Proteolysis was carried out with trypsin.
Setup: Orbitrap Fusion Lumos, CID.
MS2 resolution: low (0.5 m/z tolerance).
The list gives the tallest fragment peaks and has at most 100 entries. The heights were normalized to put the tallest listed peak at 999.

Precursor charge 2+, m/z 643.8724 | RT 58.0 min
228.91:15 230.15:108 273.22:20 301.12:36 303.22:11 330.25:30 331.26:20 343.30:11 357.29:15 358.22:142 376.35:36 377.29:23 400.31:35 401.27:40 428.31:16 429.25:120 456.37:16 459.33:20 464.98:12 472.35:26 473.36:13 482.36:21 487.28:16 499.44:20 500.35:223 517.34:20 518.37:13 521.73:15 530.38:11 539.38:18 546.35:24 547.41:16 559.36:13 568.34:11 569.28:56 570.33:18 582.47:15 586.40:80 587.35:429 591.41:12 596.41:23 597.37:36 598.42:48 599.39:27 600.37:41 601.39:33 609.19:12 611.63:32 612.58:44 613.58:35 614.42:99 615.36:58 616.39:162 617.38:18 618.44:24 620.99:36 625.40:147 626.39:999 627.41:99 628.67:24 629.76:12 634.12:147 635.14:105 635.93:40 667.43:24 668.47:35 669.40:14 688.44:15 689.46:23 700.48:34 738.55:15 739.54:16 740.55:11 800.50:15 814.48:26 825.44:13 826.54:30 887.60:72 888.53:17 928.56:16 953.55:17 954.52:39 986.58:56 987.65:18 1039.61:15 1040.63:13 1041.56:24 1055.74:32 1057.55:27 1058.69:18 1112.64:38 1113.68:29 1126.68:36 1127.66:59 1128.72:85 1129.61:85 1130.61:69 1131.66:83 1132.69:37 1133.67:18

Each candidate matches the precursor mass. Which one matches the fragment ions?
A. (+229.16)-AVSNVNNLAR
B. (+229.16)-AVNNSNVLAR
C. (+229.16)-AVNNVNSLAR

Best fit: A

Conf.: 99%
Assignments:
b1 301.12
b2 400.31
y5 587.35
b5 700.48
b6 814.48
y8 887.60
y8 isotope 888.53
y9 986.58
y9 isotope 987.65
b8 1041.56
b9 1112.64
b9 isotope 1113.68